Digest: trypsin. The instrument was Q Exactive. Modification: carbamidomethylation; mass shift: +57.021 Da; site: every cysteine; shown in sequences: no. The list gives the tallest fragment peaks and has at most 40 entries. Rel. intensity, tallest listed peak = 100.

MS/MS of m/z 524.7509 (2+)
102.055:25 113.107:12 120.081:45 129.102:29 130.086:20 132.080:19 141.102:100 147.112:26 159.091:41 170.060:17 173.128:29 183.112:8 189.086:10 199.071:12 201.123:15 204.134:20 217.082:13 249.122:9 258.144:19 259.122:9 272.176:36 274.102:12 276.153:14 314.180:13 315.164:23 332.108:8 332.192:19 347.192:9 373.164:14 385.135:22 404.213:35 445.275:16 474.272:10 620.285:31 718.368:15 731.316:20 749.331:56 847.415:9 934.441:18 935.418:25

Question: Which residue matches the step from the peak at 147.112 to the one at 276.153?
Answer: The two peaks differ by 129.041; this matches glutamate (E), residue mass 129.043.

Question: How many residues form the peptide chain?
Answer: Peptide length = 9 residues.

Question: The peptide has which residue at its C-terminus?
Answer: Lysine, symbol K.

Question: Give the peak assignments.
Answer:
y1 +K 147.112
y2 +E 276.153
y3 +A 347.192
y4 +G 404.213
y6 +SE 620.285
y7 +E 749.331
y8 +W 935.418
y1-H2O 129.102
y1-NH3 130.086
y2-H2O 258.144
y7-H2O 731.316
a2 272.176
internal-SEG 274.102
imm(E) 102.055
imm(W) 159.091

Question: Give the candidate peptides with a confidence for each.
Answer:
#1 IWESEGAEK [99%]
Likely co-fragmented peptide: LSEDSALQGK (2+, m/z 524.27): b2 201.123, y2 204.134, y3 332.192, y4 445.275, y7 718.368, y8 847.415, y9 934.441